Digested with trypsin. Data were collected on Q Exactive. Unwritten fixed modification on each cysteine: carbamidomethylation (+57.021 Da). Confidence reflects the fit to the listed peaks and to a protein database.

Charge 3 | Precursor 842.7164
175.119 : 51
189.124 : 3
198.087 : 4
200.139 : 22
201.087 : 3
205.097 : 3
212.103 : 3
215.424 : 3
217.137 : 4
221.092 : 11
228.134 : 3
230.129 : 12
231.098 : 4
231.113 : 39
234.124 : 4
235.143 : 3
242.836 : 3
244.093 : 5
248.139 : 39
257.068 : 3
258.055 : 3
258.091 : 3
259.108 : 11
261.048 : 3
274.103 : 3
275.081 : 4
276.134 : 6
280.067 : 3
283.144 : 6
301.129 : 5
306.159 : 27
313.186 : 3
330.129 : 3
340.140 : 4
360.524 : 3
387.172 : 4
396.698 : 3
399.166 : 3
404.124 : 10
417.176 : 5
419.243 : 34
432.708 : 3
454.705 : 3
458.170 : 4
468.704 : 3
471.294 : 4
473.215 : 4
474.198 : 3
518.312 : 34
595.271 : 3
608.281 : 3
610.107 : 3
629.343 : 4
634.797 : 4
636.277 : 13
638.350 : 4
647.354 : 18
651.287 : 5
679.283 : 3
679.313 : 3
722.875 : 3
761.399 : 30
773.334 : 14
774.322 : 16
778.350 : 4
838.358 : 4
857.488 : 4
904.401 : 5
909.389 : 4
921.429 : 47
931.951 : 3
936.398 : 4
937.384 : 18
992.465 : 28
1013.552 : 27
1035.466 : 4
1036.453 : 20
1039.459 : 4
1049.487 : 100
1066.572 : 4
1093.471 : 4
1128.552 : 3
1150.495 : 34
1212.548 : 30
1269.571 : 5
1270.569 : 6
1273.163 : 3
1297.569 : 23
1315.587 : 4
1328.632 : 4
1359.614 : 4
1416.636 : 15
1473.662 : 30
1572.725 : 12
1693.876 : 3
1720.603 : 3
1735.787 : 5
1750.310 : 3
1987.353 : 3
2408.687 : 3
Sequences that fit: {"QFGTGYHYVGGFYGACNEVLMR": "99%"}
Molecular formula: C114H160N30O32S2 | Calculated mass: 2525.1256 Da | Share of listed intensity explained: 72% | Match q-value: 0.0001 | Measured neutral mass: 2525.127 Da | Order not shown by the fragments: Q1-F2, G3-H7
Peaks accounted for:
mz,ion
175.119,y1
205.097,int(FG)
221.092,int(GY)
244.093,int(NE)
248.139,a2
259.108,b2-NH3
275.081,int(CN)
276.134,b2
301.129,int(YH)
306.159,y2
387.172,b7-H2O^2+
404.124,int(CNE)
417.176,b4-NH3
419.243,y3
468.704,b8-H2O^2+
473.215,b5-H2O
474.198,b5-NH3
518.312,y4
629.343,y5-H2O
636.277,b6-H2O
647.354,y5
761.399,y6
773.334,b7-H2O
774.322,b7-NH3
778.350,y14-NH3^2+
904.401,y7-NH3
921.429,y7
936.398,b8-H2O
937.384,b8-NH3
992.465,y8
1035.466,b9-H2O
1036.453,b9-NH3
1049.487,y9
1093.471,b10-NH3
1150.495,b11-NH3
1212.548,y10
1297.569,b12-NH3
1359.614,y11
1416.636,y12
1473.662,y13
1572.725,y14
1735.787,y15